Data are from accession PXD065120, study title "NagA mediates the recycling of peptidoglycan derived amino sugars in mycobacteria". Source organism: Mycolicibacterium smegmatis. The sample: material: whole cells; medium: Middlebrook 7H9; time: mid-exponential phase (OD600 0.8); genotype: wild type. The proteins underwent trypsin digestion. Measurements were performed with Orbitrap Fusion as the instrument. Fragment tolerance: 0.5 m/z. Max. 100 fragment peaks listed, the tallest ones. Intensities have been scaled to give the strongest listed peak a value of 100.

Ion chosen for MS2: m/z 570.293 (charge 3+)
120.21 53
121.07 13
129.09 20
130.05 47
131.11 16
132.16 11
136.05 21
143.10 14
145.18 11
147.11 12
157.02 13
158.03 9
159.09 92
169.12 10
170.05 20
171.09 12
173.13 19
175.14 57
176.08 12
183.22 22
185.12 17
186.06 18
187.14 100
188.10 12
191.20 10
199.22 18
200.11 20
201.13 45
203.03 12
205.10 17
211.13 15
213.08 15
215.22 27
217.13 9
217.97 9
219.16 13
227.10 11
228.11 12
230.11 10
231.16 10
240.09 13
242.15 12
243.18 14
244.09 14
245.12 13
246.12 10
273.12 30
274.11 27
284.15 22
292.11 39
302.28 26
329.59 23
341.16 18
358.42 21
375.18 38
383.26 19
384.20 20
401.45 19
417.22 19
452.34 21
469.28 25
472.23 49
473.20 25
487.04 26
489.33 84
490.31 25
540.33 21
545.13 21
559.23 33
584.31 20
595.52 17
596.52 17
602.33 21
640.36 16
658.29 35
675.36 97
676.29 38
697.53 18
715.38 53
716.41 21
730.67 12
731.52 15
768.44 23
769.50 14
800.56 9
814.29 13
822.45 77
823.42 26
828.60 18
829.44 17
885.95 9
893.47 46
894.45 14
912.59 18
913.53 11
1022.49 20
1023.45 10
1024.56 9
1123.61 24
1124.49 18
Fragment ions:
120.21 immonium F
159.09 immonium W
175.14 y1
187.14 a2
215.22 b2
284.15 b3-H2O
302.28 b3
341.16 b4-H2O
375.18 y3
469.28 b5-H2O
472.23 y4-NH3
489.33 y4
490.31 y4 M+1
675.36 y5
676.29 y5 M+1
822.45 y6
823.42 y6 M+1
893.47 y7
894.45 y7 M+1
1022.49 y8
1023.45 y8 M+1
1123.61 y9
1124.49 y9 M+1
Possible sequences:
1. TLSGQVTEAFWNSIR - almost certain, 99%
Modified residues: none | Chemical formula: C76H117N21O24 | Explained intensity: 42% | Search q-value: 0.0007 | Protein match: Methionine synthase (metH, A0QZX6) | Residues: 233-247 | Species: Mycolicibacterium smegmatis | Precursor neutral mass: 1707.857 Da | Residues whose order the peaks leave open: T1-L2, G4-V6, S13-I14